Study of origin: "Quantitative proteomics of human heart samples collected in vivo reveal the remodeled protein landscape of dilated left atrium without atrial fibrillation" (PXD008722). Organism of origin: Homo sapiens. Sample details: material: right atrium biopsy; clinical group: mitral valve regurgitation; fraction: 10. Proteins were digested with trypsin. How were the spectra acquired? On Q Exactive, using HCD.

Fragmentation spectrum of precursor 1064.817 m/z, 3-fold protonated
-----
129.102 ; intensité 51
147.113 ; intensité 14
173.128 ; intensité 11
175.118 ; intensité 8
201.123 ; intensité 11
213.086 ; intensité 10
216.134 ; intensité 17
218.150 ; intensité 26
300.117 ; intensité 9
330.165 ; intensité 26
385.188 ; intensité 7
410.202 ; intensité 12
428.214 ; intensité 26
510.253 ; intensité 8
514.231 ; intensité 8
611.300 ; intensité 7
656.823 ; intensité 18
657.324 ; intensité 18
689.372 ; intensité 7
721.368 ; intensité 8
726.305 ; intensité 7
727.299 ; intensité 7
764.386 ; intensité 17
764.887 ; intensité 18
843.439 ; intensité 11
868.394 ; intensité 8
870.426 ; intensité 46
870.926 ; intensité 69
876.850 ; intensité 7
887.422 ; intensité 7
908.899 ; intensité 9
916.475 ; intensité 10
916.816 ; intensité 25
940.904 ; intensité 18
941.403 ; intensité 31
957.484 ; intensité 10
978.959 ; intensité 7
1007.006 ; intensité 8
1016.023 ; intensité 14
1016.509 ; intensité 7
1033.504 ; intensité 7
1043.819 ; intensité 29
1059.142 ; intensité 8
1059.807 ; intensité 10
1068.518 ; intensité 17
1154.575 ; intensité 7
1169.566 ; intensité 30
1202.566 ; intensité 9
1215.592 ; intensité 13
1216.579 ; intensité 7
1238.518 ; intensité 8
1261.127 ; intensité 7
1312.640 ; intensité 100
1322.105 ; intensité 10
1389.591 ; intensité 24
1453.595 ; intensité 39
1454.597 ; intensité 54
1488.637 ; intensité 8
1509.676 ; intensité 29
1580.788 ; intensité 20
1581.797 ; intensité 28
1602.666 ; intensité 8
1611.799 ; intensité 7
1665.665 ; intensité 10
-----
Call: C[Pyro-carbamidomethyl]KLEEM[Oxidation]GFKDTDPDSKPFSLQETYEAK
Reliability: 70%
Competing matches: something unlisted [30%]
Measured neutral mass: 3191.429 Da
What each peak is:
-----
129.102 ; intensité 51 [y(1)-H2O]
147.113 ; intensité 14 [y(1)]
173.128 ; intensité 11 [unknown]
175.118 ; intensité 8 [unknown]
201.123 ; intensité 11 [y(2)-NH3]
213.086 ; intensité 10 [unknown]
216.134 ; intensité 17 [unknown]
218.150 ; intensité 26 [y(2)]
300.117 ; intensité 9 [int PDS]
330.165 ; intensité 26 [y(3)-NH3]
385.188 ; intensité 7 [b(3)]
410.202 ; intensité 12 [unknown]
428.214 ; intensité 26 [int PDSK]
510.253 ; intensité 8 [y(4)]
514.231 ; intensité 8 [b(4)]
611.300 ; intensité 7 [y(5)]
656.823 ; intensité 18 [y(11)(2+)]
657.324 ; intensité 18 [y(11)(2+) iso1]
689.372 ; intensité 7 [unknown]
721.368 ; intensité 8 [unknown]
726.305 ; intensité 7 [unknown]
727.299 ; intensité 7 [b(12)(2+)]
764.386 ; intensité 17 [y(13)(2+)]
764.887 ; intensité 18 [y(13)(2+) iso1]
843.439 ; intensité 11 [unknown]
868.394 ; intensité 8 [y(7)]
870.426 ; intensité 46 [y(15)(2+)]
870.926 ; intensité 69 [y(15)(2+) iso1]
876.850 ; intensité 7 [b(15)(2+)]
887.422 ; intensité 7 [unknown]
908.899 ; intensité 9 [unknown]
916.475 ; intensité 10 [unknown]
916.816 ; intensité 25 [unknown]
940.904 ; intensité 18 [b(16)(2+)]
941.403 ; intensité 31 [b(16)(2+) iso1]
957.484 ; intensité 10 [unknown]
978.959 ; intensité 7 [unknown]
1007.006 ; intensité 8 [unknown]
1016.023 ; intensité 14 [unknown]
1016.509 ; intensité 7 [unknown]
1033.504 ; intensité 7 [unknown]
1043.819 ; intensité 29 [unknown]
1059.142 ; intensité 8 [precursor-NH3(3+)]
1059.807 ; intensité 10 [unknown]
1068.518 ; intensité 17 [y(9)]
1154.575 ; intensité 7 [unknown]
1169.566 ; intensité 30 [unknown]
1202.566 ; intensité 9 [unknown]
1215.592 ; intensité 13 [y(10)]
1216.579 ; intensité 7 [unknown]
1238.518 ; intensité 8 [unknown]
1261.127 ; intensité 7 [unknown]
1312.640 ; intensité 100 [y(11)]
1322.105 ; intensité 10 [unknown]
1389.591 ; intensité 24 [b(12)-CH4SO]
1453.595 ; intensité 39 [b(12)]
1454.597 ; intensité 54 [b(12) iso1]
1488.637 ; intensité 8 [unknown]
1509.676 ; intensité 29 [unknown]
1580.788 ; intensité 20 [unknown]
1581.797 ; intensité 28 [unknown]
1602.666 ; intensité 8 [unknown]
1611.799 ; intensité 7 [unknown]
1665.665 ; intensité 10 [b(14)]
-----